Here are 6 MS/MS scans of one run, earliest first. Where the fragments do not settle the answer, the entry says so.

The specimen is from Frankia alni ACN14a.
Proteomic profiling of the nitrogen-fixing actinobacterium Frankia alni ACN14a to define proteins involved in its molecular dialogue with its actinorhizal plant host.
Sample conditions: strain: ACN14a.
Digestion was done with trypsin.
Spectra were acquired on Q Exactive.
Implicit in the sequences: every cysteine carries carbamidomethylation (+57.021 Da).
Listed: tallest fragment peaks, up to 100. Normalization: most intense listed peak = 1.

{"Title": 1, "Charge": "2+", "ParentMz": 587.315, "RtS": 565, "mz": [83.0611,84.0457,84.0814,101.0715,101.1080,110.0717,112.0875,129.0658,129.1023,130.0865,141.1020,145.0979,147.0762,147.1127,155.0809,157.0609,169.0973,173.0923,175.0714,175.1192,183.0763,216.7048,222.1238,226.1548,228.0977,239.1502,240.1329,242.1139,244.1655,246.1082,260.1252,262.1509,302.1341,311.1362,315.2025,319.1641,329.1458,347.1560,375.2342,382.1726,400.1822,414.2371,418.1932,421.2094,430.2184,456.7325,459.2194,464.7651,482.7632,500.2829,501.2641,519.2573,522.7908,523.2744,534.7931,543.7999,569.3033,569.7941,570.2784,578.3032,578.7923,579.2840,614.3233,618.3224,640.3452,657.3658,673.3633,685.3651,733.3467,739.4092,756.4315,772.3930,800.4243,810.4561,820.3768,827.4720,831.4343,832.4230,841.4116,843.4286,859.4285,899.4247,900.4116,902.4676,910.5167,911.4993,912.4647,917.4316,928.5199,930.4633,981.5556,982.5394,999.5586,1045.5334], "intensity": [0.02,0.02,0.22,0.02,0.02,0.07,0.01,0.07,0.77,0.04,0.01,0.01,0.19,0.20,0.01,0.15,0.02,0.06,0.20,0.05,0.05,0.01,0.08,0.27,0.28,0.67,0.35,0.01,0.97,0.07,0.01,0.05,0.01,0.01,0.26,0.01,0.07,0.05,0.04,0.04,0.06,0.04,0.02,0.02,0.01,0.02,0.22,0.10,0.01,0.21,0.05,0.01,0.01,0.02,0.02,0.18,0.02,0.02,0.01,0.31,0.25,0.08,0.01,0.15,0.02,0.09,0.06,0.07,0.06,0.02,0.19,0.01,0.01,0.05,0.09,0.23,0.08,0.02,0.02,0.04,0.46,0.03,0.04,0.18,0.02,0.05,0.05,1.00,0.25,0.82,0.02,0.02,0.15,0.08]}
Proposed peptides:
1) SSATAVRGEAPK | 0.99
Mods: none
Explained intensity: 66%
Cleavages seen: 10 of 11
Organism: Frankia alni
Fragment annotation: 244.1655 is y2, 930.4633 is b10, 129.1023 is y1-H2O, 859.4285 is b9, 578.3032 is precursor-H2O^2, 228.0977 is b3-H2O, 226.1548 is y2-H2O, 315.2025 is y3, 928.5199 is y9, 827.4720 is y8, 84.0814 is imm K-NH3, 500.2829 is y10^2, 175.0714 is b2, 147.1127 is y1, 756.4315 is y7, 147.0762 is a2, 902.4676 is a10, 543.7999 is y11^2, 999.5586 is y10, 157.0609 is b2-H2O, 464.7651 is y9^2, 657.3658 is y6, 831.4343 is a9, 246.1082 is b3, 329.1458 is b4-H2O, 400.1822 is b5-H2O, 173.0923 is AT internal, 673.3633 is b7, 501.2641 is y5, 347.1560 is b4, 911.4993 is y9-NH3, 130.0865 is y1-NH3, 414.2371 is y8^2, 456.7325 is b10-H2O^2, 418.1932 is b5, 910.5167 is y9-H2O, 84.0457 is imm E-H2O, 739.4092 is y7-NH3, 101.1080 is imm K, 981.5556 is y10-H2O, 421.2094 is b9-H2O^2, 982.5394 is y10-NH3, 640.3452 is y6-NH3, 169.0973 is AP internal, 841.4116 is b9-H2O, 534.7931 is y11-H2O^2, 430.2184 is b9^2, 242.1139 is SAT-H2O internal, 141.1020 is AP-CO internal, 155.0809 is AT-H2O internal, 260.1252 is SAT internal, 112.0875 is imm R-NH3, 145.0979 is AT-CO internal
Further peaks fit a co-eluting peptide: QKPSDNELSR, charge 2, m/z 587.30; its peaks: 175.1192 is y1, 262.1509 is y2, 375.2342 is y3, 618.3224 is y5, 733.3467 is y6, 820.3768 is y7, 917.4316 is y8, 1045.5334 is y9

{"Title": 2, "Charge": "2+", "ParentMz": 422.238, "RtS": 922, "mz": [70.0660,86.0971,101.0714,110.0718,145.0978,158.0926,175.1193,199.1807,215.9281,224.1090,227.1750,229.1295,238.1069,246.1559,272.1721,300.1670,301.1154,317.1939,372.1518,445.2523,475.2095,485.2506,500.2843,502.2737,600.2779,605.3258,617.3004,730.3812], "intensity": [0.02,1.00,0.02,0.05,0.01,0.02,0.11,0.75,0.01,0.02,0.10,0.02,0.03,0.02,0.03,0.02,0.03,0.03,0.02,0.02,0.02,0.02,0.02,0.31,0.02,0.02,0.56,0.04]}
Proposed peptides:
1) LIDGQAAR | 0.99
Mods: none
Explained intensity: 93%
Cleavages seen: 7 of 7
Organism: Frankia alni
Fragment annotation: 86.0971 is imm L/I, 199.1807 is a2, 617.3004 is y6, 502.2737 is y5, 175.1193 is y1, 227.1750 is b2, 730.3812 is y7, 301.1154 is DGQ internal, 317.1939 is y3, 372.1518 is DGQA internal, 300.1670 is y3-NH3, 600.2779 is y6-NH3, 229.1295 is y2-NH3, 246.1559 is y2, 445.2523 is y4, 158.0926 is y1-NH3, 101.0714 is imm Q, 485.2506 is y5-NH3

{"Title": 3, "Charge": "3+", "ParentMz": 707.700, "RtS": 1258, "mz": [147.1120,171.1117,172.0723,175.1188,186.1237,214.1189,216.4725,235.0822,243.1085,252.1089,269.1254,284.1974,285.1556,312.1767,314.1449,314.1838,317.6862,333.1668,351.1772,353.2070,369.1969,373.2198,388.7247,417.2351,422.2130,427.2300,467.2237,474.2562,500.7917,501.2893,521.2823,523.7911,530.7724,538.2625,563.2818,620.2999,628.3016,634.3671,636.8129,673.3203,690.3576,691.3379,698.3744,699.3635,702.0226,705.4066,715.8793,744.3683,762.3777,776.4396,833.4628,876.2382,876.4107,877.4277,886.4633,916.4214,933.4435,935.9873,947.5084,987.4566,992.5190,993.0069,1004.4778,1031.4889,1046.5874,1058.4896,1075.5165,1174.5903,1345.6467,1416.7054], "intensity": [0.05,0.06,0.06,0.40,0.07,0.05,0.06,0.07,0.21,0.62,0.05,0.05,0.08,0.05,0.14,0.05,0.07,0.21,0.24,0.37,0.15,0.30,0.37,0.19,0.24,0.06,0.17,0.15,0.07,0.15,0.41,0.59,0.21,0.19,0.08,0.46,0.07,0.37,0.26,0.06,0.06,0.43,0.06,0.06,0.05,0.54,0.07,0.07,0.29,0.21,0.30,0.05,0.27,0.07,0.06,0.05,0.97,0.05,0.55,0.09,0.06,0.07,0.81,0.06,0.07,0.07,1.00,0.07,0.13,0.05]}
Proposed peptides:
1) HNVAVLAAGNVAAGNAAGGHGHR | 0.99
Mods: none
Explained intensity: 87%
Cleavages seen: 21 of 22
Organism: Frankia alni
Fragment annotation: 1075.5165 is y12, 933.4435 is y10, 1004.4778 is y11, 252.1089 is b2, 523.7911 is b11^2, 947.5084 is b10, 705.4066 is b7, 620.2999 is y6, 691.3379 is y7, 521.2823 is b5, 175.1188 is y1, 634.3671 is b6, 388.7247 is b8^2, 353.2070 is b7^2, 833.4628 is b9, 762.3777 is y8, 876.4107 is y9, 422.2130 is b4, 351.1772 is b3, 776.4396 is b8, 333.1668 is b3-H2O, 243.1085 is AGN internal, 417.2351 is b9^2, 538.2625 is y12^2, 467.2237 is y10^2, 369.1969 is y3, 474.2562 is b10^2, 314.1449 is AAGN internal, 1345.6467 is y15, 987.4566 is y11-NH3, 285.1556 is NVA internal, 563.2818 is y5, 1174.5903 is y13, 1046.5874 is b11, 317.6862 is b6^2, 715.8793 is b16^2, 235.0822 is b2-NH3, 1058.4896 is y12-NH3, 744.3683 is y17^2, 186.1237 is NV-CO internal, 673.3203 is y15^2, 172.0723 is GN internal, 171.1117 is VA internal, 992.5190 is y22^2, 916.4214 is y10-NH3, 702.0226 is precursor-NH3^3, 284.1974 is AVL internal, 312.1767 is y2, 214.1189 is NV internal, 1416.7054 is y16

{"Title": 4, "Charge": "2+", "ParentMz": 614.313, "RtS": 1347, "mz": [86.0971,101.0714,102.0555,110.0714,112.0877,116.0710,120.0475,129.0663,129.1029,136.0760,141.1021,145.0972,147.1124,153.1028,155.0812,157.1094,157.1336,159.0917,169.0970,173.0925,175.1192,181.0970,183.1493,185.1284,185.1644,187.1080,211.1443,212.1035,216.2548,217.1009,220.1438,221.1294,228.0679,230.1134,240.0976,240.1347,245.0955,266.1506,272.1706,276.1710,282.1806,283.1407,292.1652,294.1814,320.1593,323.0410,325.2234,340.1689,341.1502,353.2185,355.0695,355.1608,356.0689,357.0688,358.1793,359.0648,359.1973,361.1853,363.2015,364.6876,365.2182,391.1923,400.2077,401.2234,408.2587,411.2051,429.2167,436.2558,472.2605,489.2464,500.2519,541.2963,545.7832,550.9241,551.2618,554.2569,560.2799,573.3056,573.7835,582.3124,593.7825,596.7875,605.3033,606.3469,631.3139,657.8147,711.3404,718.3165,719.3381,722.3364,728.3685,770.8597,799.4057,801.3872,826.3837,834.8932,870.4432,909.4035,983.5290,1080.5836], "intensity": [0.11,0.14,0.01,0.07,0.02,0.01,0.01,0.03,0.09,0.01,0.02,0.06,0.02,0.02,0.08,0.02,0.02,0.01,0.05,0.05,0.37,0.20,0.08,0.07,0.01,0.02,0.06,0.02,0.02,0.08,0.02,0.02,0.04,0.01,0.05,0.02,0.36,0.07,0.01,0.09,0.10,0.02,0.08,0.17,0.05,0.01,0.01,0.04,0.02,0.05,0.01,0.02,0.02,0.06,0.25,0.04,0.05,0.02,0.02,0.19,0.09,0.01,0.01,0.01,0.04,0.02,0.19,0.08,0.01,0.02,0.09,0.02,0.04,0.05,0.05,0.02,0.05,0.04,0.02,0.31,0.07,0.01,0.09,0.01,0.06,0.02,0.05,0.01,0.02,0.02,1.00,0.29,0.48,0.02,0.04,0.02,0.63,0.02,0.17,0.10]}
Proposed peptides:
1) M(+15.99)PLAAPAAQADR | 0.99
Mods: oxidation on M1
Explained intensity: 74%
Cleavages seen: 10 of 11
Organism: Frankia alni
Fragment annotation: 728.3685 is y7, 870.4432 is y9, 799.4057 is y8, 175.1192 is y1, 245.0955 is b2, 582.3124 is precursor-CH4SO^2, 358.1793 is b3, 181.0970 is b2-CH4SO, 429.2167 is b4, 364.6876 is y7^2, 983.5290 is y10, 294.1814 is b3-CH4SO, 101.0714 is imm Q, 86.0971 is imm L/I, 1080.5836 is y11, 282.1806 is PLA internal, 500.2519 is b5, 605.3033 is precursor-H2O^2, 365.2182 is b4-CH4SO, 436.2558 is b5-CH4SO, 217.1009 is a2, 183.1493 is PL-CO internal, 185.1284 is LA internal, 211.1443 is PL internal, 631.3139 is y6, 353.2185 is PLAA internal, 711.3404 is y7-NH3, 560.2799 is y5, 169.0970 is AP internal, 340.1689 is b3-H2O, 411.2051 is b4-H2O, 141.1021 is AP-CO internal, 361.1853 is y3, 240.1347 is AAP internal, 157.1336 is LA-CO internal, 157.1094 is y1-H2O, 112.0877 is imm R-NH3, 554.2569 is PAAQAD internal, 489.2464 is y4, 401.2234 is a4, 400.2077 is y8^2, 472.2605 is a5, 120.0475 is a1

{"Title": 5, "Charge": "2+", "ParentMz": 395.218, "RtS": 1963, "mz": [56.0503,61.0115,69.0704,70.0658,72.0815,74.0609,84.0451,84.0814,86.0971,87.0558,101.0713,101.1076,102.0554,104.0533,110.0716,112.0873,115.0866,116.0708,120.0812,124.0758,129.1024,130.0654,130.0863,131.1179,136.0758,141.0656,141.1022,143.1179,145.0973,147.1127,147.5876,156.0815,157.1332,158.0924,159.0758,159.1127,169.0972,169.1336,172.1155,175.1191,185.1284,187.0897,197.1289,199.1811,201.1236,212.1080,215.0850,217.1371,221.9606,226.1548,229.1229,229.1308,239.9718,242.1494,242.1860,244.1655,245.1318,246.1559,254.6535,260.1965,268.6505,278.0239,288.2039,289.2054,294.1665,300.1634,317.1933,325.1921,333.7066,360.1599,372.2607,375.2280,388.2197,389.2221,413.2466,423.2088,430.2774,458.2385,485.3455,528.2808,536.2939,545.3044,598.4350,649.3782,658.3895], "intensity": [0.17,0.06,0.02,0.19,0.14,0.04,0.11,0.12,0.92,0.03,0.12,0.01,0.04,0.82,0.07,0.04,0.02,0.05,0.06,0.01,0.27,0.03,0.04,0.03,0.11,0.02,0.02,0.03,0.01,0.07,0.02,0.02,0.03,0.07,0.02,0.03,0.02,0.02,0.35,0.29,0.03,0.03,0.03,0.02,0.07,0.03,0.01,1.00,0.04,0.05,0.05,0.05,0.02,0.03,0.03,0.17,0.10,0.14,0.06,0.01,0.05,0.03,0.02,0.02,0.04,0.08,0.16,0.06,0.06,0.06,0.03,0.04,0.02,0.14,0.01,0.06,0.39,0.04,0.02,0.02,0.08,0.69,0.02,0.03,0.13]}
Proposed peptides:
1) MLDIAAR | 0.99
Mods: none
Explained intensity: 57%
Cleavages seen: 6 of 6
Organism: Frankia alni
Fragment annotation: 217.1371 is a2, 86.0971 is imm L/I, 104.0533 is imm M, 545.3044 is y5, 430.2774 is y4, 175.1191 is y1, 317.1933 is y3, 246.1559 is y2, 658.3895 is y6, 245.1318 is b2, 300.1634 is y3-NH3, 158.0924 is y1-NH3, 360.1599 is b3, 229.1308 is y2-NH3, 112.0873 is imm R-NH3, 157.1332 is IA-CO internal, 185.1284 is IA internal, 528.2808 is y5-NH3, 413.2466 is y4-NH3

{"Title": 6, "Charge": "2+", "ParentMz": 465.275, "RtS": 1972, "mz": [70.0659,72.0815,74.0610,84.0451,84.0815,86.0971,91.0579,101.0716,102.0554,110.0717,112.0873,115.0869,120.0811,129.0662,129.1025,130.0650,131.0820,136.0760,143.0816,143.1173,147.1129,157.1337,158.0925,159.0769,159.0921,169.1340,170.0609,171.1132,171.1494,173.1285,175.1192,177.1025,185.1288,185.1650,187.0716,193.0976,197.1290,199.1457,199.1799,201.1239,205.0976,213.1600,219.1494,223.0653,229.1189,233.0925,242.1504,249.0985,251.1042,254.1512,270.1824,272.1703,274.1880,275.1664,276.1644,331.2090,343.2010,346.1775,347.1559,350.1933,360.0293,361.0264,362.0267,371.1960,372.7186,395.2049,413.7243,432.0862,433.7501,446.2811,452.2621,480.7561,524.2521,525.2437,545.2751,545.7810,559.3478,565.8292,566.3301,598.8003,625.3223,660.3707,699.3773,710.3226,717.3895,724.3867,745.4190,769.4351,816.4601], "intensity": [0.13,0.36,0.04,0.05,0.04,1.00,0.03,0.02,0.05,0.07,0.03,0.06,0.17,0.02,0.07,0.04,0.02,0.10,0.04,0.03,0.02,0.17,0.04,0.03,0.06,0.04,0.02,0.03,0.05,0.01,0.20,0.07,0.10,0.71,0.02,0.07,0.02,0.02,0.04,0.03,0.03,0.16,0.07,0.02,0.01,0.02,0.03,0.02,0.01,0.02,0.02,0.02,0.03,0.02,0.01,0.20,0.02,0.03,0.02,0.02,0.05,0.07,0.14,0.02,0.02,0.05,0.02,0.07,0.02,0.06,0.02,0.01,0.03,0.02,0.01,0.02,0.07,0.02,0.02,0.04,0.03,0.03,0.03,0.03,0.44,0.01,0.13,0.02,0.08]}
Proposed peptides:
1) LVGTLDGVR | 0.70
Fragment annotation: 86.0971 is imm L/I, 185.1650 is a2, 717.3895 is y7, 72.0815 is imm V, 175.1192 is y1, 331.2090 is y3, 213.1600 is b2, 816.4601 is y8, 158.0925 is y1-NH3, 74.0610 is imm T, 274.1880 is y2, 159.0769 is GT internal, 699.3773 is y7-H2O, 201.1239 is LD-CO internal, 112.0873 is imm R-NH3, 660.3707 is y6, 350.1933 is y7-H2O^2, 131.0820 is GT-CO internal, 270.1824 is b3, 229.1189 is LD internal